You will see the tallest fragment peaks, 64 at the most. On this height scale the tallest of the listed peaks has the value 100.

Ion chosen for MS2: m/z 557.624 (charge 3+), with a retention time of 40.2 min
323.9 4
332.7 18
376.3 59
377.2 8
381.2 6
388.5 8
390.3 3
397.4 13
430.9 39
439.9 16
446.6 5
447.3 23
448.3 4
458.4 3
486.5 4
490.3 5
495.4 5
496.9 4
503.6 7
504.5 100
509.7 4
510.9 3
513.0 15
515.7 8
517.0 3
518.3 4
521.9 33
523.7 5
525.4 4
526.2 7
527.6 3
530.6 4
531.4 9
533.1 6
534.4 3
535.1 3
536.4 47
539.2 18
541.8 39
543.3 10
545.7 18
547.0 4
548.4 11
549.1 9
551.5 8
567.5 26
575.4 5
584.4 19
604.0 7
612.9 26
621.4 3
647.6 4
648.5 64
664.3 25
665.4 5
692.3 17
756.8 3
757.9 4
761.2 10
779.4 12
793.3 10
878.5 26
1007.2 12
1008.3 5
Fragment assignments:
376.3	y1
447.3	y2
332.7	y4²⁺
793.3	y5
397.4	y5²⁺
490.3	y7²⁺
458.4	b2
621.4	b3
692.3	b4
779.4	b5
390.3	b5²⁺
878.5	b6
439.9	b6²⁺
584.4	b8²⁺
612.9	b9²⁺
648.5	b10²⁺
430.9	b6-H2O²⁺
504.5	b7²⁺ or y3
664.3	y4 or y10²⁺
377.2	y1 13C
448.3	y2 13C
Peptide: [TMT6plex]-NNYASVEC[Carbamidomethyl]GAK[TMT6plex]
How sure: very high
Calculated monoisotopic mass: 1669.8500 Da
Share of listed intensity explained: 55%
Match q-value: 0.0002
From protein: SUN domain-containing ossification factor (SUCO, Q9UBS9)
Residues whose order the peaks leave open: N1-N2

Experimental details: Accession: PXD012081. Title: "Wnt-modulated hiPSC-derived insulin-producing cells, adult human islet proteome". Taxon: Homo sapiens. Sample conditions: run type: fraction series; material: hiPSC-derived pancreatic endocrine cells and adult pancreatic islets (mixed in TMT pool); extract: basic pH reversed-phase peptide fraction. Cleavage enzyme: trypsin. Fragment spectra were generated by CID and measured on Orbitrap Fusion. Low-resolution MS/MS; allow 0.5 m/z on fragment masses.